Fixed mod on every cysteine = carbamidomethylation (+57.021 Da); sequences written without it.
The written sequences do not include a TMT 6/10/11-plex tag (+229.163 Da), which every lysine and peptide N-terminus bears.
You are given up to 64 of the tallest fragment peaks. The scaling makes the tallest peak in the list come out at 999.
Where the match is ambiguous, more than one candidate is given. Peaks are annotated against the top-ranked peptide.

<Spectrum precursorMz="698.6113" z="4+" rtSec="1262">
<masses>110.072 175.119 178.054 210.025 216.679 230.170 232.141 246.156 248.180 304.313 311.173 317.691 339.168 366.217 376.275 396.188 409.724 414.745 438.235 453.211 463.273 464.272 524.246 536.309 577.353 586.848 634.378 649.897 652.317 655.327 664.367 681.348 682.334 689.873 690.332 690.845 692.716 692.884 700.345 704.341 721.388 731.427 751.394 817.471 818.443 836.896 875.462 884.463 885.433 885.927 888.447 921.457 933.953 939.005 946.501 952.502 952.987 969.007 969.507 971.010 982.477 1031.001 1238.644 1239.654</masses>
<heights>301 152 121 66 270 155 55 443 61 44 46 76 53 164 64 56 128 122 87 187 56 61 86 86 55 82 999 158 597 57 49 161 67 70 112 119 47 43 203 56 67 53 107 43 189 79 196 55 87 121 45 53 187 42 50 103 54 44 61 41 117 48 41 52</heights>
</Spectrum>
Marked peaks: {"b4": 634.378, "y6": 652.317, "immonium H": 110.072, "b15-NH3^2": 875.462, "b14^2": 818.443, "y17^2": 933.953, "tag ion": 230.170, "y1": 175.119, "y16^2+i": 885.927, "y18^2": 982.477, "y7": 751.394, "b16^2": 952.502, "y16^2": 885.433, "y15^2": 836.896, "b12^2": 721.388, "b2": 464.272, "y18^3": 655.327, "y13^2": 704.341, "y2": 232.141, "b3": 577.353, "b5": 731.427, "y19^2": 1031.001, "y8": 888.447, "b11^2": 692.884}
What it could be: {"AYLGPPPPPHQGPPMHHVPGHEGR": 0.99}
PTMs: only the fixed ones
Elemental formula: C124[13C]4H188N37[15N]O31S
Theoretical neutral mass: 2790.4128 Da
Share of listed intensity explained: 51%
Species: Rattus norvegicus
Measured neutral mass: 2790.416 Da
Stretches of unproven order: A1-Y2, H10-Q11, M15-H16, P19-E22

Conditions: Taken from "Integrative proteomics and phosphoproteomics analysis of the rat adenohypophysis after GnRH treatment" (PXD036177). Material from Rattus norvegicus was analysed. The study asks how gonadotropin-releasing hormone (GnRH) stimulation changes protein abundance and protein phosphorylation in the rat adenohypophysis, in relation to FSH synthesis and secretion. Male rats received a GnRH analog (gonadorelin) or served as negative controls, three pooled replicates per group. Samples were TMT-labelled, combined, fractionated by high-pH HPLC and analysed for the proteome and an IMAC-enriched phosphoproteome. Experimental condition: material: adenohypophysis; multiplexed conditions: negative control and GnRH (gonadorelin) treated. The protease used was trypsin. Fragmentation was carried out by HCD, with Q Exactive HF as the instrument.